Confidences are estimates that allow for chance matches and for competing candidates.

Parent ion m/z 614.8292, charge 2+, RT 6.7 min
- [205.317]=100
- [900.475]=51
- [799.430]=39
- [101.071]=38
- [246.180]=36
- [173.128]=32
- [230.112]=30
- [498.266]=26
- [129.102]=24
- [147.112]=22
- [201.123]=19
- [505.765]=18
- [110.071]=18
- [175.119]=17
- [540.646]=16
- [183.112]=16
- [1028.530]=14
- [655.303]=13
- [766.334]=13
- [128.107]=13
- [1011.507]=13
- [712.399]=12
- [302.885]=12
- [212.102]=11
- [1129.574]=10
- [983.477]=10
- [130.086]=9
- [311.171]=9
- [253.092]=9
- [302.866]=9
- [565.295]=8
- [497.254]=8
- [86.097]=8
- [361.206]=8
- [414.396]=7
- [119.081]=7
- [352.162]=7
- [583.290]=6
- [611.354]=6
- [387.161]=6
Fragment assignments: y1 +K = 147.112; y2 +V = 246.180; y3 +D = 361.206; y4 +H = 498.266; y5 +I = 611.354; y6 +T = 712.399; y7 +S = 799.430; y8 +T = 900.475; y9 +Q = 1028.530; y10 +T = 1129.574; y10++ = 565.295; b2 +VT = 201.123; b9 = 983.477; y1-H2O = 129.102; y1-NH3 = 130.086; y9-NH3 = 1011.507; y9-H2O++ = 505.765; b2-H2O = 183.112; b3-H2O = 311.171; a2 = 173.128; int. TQ-H2O = 212.102; int. TQ = 230.112; int. HD = 253.092; int. HDV = 352.162; imm(L/I) = 86.097; imm(Q) = 101.071; imm(H) = 110.071
Candidate peptides:
  VTQTSTIHDVK (confidence 0.99)
Modifications: none | Calculated mass: 1227.6459 Da | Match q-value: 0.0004 | Protein: Trans-2,3-enoyl-CoA reductase-like (Tecrl, Q8BFZ1) | Position in protein: 77-87 | Protein's organism: Mus musculus

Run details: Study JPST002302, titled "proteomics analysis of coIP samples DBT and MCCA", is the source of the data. Derived from Mus musculus. Experimental condition: genotype: wild type; treatment: anti-MCCA antibody pull-down. Proteolytic enzyme: trypsin. Spectra were recorded on Q Exactive using HCD fragmentation.